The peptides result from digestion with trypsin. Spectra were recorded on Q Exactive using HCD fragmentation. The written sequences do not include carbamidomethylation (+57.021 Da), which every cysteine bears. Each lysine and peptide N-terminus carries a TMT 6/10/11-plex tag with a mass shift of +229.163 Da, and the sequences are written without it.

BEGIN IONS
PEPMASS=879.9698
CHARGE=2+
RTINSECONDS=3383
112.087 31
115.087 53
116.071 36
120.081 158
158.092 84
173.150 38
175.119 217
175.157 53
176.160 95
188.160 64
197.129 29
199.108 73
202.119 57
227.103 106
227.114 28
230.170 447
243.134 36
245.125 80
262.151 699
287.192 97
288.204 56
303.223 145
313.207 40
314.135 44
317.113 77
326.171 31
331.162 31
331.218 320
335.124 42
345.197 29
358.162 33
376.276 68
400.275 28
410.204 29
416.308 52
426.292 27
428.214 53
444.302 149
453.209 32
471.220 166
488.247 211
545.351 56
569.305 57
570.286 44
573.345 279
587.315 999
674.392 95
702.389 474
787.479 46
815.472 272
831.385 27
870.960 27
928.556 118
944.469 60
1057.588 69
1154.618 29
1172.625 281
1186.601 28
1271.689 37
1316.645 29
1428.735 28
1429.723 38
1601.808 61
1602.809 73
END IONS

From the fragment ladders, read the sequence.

The precursor's neutral mass is 1757.925 Da, given m/z 879.9698 and charge 2+.

The y ladder begins at 19.018 (water plus a proton) and is read from the C-terminus:
y1 175.119: +156.101 = R
y2 262.151: +87.032 = S
y4 488.247: +226.096 = a gap that fits E + P (order open)
y5 587.315: +99.068 = V
y7 831.385: +244.070 = a gap that fits D + E, or M(+15.99) + P (order open)
y8 944.469: +113.084 = L/I
y10 1186.601: +242.132 = a gap that fits E + L/I (order open)
What is left from the last y ion to MH+: 572.33 = a gap that this step does not resolve

Starting from a proton (1.007), the b series reads from the N-terminus:
b1 331.218: +330.211 = T with the terminal +229.16
b2 444.302: +113.084 = L/I
b3 573.345: +129.043 = E
b4 702.389: +129.044 = E
b5 815.472: +113.083 = L/I
b6 928.556: +113.084 = L/I
b8 1172.625: +244.069 = a gap that fits D + E, or M(+15.99) + P (order open)
b9 1271.689: +99.064 = V

Partial sequence: TLEELL[gap 244.069]V[gap 226.096]SR. Each L may be isoleucine.

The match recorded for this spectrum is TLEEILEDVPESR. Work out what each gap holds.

244.069 Da is ED, whose residues add up to 244.070.
226.096 Da is PE, whose residues add up to 226.095.
Whole peptide: calculated 1757.925 Da, measured 1757.925.

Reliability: almost certain, 99%
Fragment assignments:
m/z 587.315: y5
m/z 262.151: y2
m/z 702.389: b4
m/z 230.170: intact tag
m/z 331.218: b1
m/z 1172.625: b8
m/z 573.345: b3
m/z 815.472: b5
m/z 175.119: y1
m/z 488.247: y4
m/z 471.220: y4-NH3
m/z 444.302: b2
m/z 303.223: a1
m/z 928.556: b6
m/z 227.103: internal PE
m/z 674.392: a4
m/z 158.092: y1-NH3
m/z 245.125: y2-NH3
m/z 199.108: internal PE-CO
m/z 944.469: y8
m/z 569.305: y5-H2O
m/z 545.351: a3
m/z 416.308: a2
m/z 787.479: a5
m/z 314.135: internal PES
m/z 570.286: y5-NH3
m/z 1271.689: b9
m/z 243.134: internal LE
m/z 358.162: internal LED
m/z 326.171: internal VPE
m/z 112.087: imm(R-NH3)
m/z 197.129: internal VP
m/z 1154.618: b8-H2O
m/z 1186.601: y10
m/z 870.960: parent-H2O++
m/z 426.292: b2-H2O
m/z 831.385: y7